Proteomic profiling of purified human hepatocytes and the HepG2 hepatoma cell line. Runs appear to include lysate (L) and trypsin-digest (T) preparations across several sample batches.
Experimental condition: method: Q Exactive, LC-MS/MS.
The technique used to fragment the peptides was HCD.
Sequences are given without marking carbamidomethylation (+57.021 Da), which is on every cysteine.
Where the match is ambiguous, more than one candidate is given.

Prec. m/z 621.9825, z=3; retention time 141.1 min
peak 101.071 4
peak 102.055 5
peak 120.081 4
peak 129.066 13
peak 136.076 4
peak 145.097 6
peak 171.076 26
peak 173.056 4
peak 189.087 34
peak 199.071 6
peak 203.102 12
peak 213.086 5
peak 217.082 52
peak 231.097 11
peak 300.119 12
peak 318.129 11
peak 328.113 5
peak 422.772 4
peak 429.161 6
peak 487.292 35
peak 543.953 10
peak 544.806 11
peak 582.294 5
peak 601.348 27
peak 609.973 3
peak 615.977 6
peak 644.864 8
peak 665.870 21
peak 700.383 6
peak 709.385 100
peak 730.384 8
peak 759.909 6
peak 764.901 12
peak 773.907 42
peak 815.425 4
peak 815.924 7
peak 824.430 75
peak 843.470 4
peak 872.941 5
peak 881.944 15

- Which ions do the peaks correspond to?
  y8^2+ 487.292
y9^2+ +D 544.806
y10^2+ +L 601.348
y11^2+ +E 665.870
y12^2+ +S 709.385
y13^2+ +E 773.907
y14^2+ +T 824.430
y15^2+ +D 881.944
b2 +TD 217.082
b3 +T 318.129
y6-NH3 730.384
y7-NH3 843.470
y12-H2O^2+ 700.383
y13-H2O^2+ 764.901
y14-H2O^2+ 815.425
y14-NH3^2+ 815.924
y15-H2O^2+ 872.941
b2-H2O 199.071
b3-H2O 300.119
b4-H2O 429.161
a2 189.087
parent-H2O^3+ 615.977
int(TE-CO) 203.102
int(TE-H2O) 213.086
int(TE) 231.097
immonium E 102.055

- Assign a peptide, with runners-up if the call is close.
  TDTESELDLISRLSRE
How sure: 99%
Could also be: none in contention

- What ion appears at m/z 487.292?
  m/z: 487.292 | Ion: y8^2+ | Description: the last 8 residues (LISRLSRE), charge 2+